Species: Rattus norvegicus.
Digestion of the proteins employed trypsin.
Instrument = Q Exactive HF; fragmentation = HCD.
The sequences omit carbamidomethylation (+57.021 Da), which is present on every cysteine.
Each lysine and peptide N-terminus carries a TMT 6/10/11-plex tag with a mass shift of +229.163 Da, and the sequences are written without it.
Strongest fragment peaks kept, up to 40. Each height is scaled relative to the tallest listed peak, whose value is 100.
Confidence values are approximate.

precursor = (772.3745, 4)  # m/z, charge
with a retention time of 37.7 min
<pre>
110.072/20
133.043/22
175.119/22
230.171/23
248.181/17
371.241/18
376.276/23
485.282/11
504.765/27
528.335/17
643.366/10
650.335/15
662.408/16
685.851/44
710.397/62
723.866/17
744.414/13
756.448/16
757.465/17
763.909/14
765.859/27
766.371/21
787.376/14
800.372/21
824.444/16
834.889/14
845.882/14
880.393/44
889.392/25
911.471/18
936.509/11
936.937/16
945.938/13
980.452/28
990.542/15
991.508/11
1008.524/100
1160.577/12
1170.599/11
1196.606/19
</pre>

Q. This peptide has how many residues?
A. It contains 26 residues.

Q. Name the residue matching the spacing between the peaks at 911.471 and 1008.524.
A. The gap is 97.053, which matches proline (P), residue mass 97.053.

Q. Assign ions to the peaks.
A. {"y1+": 175.119, "y3+": 371.241, "y4+": 485.282, "y6+": 710.397, "y7+": 824.444, "y8+": 911.471, "y9+": 1008.524, "y9++": 504.765, "y11+": 1196.606, "b3+": 528.335, "b5+": 756.448, "b7+": 990.542, "b10++": 650.335, "b11++": 685.851, "b12++": 765.859, "b13++": 845.882, "b14++": 889.392, "b15++": 945.938, "y9-NH3+": 991.508, "b14-H2O++": 880.393, "b15-H2O++": 936.937, "imm. H": 110.072, "imm. C(cam)": 133.043, "intact tag": 230.171}

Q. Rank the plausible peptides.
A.
1. QGLLDAYHDGACCSLSTPSNPQNPVR (99%)